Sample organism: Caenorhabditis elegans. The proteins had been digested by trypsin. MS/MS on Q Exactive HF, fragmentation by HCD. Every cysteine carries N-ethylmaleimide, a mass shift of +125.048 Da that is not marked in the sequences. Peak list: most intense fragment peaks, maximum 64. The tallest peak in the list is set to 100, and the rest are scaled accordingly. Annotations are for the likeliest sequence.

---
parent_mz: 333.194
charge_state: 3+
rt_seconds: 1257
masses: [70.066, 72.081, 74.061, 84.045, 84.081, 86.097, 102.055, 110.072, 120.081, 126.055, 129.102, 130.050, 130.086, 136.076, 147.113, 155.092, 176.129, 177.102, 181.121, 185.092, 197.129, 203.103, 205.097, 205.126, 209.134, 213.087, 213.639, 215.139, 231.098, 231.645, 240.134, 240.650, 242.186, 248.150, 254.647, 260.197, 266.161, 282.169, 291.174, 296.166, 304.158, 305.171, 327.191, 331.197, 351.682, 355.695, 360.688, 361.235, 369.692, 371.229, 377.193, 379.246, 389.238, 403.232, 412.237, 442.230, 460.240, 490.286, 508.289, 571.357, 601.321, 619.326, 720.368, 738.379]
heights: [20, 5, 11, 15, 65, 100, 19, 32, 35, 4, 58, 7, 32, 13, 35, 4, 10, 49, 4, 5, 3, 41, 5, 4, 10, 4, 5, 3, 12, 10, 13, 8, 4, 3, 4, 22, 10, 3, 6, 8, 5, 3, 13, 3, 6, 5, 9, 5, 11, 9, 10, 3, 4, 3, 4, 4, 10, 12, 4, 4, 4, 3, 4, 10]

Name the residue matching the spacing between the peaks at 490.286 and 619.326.
For a gap of 129.040, the match is glutamate (E), with residue mass 129.043.

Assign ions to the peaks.
74.061  y1^2+
84.045  immonium E-H2O
84.081  immonium K-NH3
86.097  immonium L/I
102.055  immonium E
110.072  immonium H
129.102  y1-H2O
130.086  y1-NH3
147.113  y1
181.121  b3-H2O^2+
203.103  internal ET-CO
213.087  internal ET-H2O
231.098  internal ET
242.186  y2-H2O
248.150  b2-H2O
254.647  b4^2+
260.197  y2
266.161  b2
296.166  b5-H2O^2+
305.171  b5^2+
327.191  precursor-H2O^3+
360.688  b6-H2O^2+
361.235  b3-H2O
369.692  b6^2+
371.229  y3-H2O
379.246  b3
389.238  y3
490.286  y4
508.289  b4
601.321  y5-H2O
619.326  y5
720.368  b6-H2O
738.379  b6

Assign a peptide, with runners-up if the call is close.
HKLETEIK
Estimated probability: 99%

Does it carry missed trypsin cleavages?
1 left uncut: after K2.